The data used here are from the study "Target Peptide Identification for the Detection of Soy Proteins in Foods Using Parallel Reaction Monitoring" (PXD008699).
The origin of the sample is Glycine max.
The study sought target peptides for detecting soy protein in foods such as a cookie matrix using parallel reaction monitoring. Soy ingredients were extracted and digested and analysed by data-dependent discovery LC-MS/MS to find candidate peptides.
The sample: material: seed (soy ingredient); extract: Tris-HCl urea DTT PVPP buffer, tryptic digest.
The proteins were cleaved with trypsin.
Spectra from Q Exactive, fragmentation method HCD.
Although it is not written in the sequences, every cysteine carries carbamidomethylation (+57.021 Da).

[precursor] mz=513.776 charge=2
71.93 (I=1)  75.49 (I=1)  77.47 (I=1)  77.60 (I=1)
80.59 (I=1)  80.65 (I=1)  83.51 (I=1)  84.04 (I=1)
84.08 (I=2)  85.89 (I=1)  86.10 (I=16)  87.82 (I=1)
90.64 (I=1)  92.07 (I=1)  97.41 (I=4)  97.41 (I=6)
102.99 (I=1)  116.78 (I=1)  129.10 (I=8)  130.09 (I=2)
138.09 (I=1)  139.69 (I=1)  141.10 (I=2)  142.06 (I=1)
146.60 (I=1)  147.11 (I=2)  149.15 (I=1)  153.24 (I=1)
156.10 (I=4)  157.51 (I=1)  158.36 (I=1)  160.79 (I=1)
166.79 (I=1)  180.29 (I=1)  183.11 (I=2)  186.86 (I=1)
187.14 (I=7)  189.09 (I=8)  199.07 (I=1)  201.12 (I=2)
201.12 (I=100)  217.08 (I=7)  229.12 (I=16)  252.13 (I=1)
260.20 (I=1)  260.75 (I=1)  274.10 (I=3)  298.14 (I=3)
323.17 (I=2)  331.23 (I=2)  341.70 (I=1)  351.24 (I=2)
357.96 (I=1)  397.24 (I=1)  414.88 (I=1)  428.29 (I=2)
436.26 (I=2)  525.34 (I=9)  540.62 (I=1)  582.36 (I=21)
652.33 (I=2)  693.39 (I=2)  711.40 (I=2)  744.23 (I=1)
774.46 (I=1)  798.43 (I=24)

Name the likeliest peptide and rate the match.
DISEGPPAIK
P(correct): 99%

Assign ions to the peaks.
84.04 imm. E-H2O, 84.08 imm. K-NH3, 86.10 imm. L/I, 129.10 y1-H2O, 130.09 y1-NH3, 147.11 y1, 189.09 internal SE-CO, 199.07 internal SE-H2O, 201.12 a2, 217.08 internal SE, 229.12 b2, 252.13 internal GPP, 260.20 y2, 274.10 internal SEG, 298.14 b3-H2O, 323.17 internal GPPA, 331.23 y3, 428.29 y4, 525.34 y5, 582.36 y6, 693.39 y7-H2O, 711.40 y7, 798.43 y8

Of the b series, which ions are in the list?
b2.

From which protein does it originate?
Uncharacterized protein (LOC100798239, I1KYW3), residues 120 to 129.